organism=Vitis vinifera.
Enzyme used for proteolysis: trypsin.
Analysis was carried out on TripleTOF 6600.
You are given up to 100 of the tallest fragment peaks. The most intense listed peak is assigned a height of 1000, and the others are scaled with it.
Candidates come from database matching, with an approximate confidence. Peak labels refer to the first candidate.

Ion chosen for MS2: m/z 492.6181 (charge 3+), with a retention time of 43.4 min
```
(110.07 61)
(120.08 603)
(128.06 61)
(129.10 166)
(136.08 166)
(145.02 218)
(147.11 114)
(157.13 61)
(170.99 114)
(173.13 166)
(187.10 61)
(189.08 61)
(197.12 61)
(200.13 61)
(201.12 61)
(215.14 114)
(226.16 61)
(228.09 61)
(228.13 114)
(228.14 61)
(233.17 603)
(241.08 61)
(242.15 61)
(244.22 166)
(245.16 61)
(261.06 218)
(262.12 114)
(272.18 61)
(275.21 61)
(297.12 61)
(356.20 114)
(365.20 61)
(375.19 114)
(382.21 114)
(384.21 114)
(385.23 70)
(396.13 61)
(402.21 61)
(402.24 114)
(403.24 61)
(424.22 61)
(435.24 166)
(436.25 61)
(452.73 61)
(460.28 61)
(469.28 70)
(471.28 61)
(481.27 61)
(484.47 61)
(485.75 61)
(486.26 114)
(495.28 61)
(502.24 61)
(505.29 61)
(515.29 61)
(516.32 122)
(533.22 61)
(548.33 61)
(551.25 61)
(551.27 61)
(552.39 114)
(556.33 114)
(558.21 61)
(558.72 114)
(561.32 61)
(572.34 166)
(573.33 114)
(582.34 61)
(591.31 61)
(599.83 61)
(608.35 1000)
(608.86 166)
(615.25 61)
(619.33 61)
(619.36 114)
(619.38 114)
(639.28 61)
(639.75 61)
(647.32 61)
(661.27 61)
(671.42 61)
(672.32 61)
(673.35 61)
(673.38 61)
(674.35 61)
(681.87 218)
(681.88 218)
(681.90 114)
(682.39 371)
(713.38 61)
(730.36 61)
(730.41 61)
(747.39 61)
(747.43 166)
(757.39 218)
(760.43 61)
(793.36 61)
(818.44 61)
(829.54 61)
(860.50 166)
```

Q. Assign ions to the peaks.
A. y1 +K (147.11); y2 +K (275.21); y3 +C[+57.0215] (435.24); y4 +L (548.33); y5 +A (619.36); y6 +Q (747.43); y7 +L (860.50); y10++ +NLQ (608.35); y11++ +F (681.88); b3 +LFN (375.19); y1-H2O (129.10); y6-NH3 (730.41); y8-NH3++ (486.26); y10-NH3++ (599.83); y11-NH3++ (673.38); a2 (233.17); int. NLQ (356.20); int. NLQL (469.28)

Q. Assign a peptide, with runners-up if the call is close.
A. LFNLQLQALC[+57.0215]KK, probability 99%

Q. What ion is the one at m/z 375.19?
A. What appears at m/z 375.19 is b3, namely the first 3 residues (LFN), charge 1+.

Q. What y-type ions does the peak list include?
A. y1, y2, y3, y4, y5, y6, y7, y10 and y11.

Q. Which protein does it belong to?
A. Kinesin-like protein (VitviT2T_021065, A0ABY9D5Z3), residues 687 to 698 (not unique: other genes encoding it, 2).